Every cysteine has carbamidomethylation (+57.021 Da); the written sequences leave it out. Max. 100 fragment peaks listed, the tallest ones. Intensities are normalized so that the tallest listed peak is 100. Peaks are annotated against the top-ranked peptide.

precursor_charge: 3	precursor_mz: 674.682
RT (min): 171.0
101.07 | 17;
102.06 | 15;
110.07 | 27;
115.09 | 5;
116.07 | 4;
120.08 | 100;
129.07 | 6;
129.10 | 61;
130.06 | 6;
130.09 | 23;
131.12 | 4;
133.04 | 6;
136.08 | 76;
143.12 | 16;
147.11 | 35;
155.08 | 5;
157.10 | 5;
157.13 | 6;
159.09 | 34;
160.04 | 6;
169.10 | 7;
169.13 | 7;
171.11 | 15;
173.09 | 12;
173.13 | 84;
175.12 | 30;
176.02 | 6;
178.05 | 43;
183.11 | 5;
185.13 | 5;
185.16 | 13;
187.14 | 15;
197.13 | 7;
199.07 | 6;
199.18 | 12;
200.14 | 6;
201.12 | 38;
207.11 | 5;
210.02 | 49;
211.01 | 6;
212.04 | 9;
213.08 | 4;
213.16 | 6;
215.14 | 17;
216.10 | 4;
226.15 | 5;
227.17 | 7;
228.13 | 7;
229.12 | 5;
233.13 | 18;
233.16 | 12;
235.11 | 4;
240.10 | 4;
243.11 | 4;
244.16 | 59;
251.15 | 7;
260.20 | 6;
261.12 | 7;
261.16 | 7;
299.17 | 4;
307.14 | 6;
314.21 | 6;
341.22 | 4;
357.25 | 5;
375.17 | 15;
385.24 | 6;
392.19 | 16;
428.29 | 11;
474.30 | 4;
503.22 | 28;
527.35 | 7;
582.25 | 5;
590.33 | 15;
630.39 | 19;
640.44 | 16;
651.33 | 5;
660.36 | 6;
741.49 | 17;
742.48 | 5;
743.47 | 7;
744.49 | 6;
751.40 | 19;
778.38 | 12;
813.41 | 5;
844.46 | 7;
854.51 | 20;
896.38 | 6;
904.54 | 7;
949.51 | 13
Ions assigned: 101.07 [imm. Q], 129.10 [y1-H2O], 130.09 [y1-NH3], 133.04 [imm. C(cam)], 136.08 [imm. Y], 147.11 [y1], 173.13 [a2], 183.11 [b2-H2O], 201.12 [b2], 226.15 [y2-H2O], 244.16 [y2], 314.21 [internal TLV], 357.25 [y3], 375.17 [internal PYN], 385.24 [internal TLVA], 428.29 [y4], 503.22 [internal PYNQ], 527.35 [y5], 640.44 [y6], 660.36 [y12²⁺], 741.49 [y7], 904.54 [y8]
Candidate: SLPYNQPGTCYTLVALPK (99%)
Chemical formula: C92H144N22O27S
Monoisotopic mass: 2021.0292 Da
Bonds covered: 10 of 17
Observed mass: 2021.024 Da
Order not fixed by the main ion series: S1-L2, P3-Q6, P7-C10

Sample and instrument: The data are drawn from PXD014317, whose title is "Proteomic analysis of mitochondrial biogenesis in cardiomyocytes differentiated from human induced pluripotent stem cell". Species in the dataset: Homo sapiens and Mus musculus. The sample: material: iPSC-derived cardiomyocytes; time: day 13 of differentiation; extract: mitochondria-enriched protein extract. The digesting enzyme was trypsin. Measurements were performed with Q Exactive as the instrument.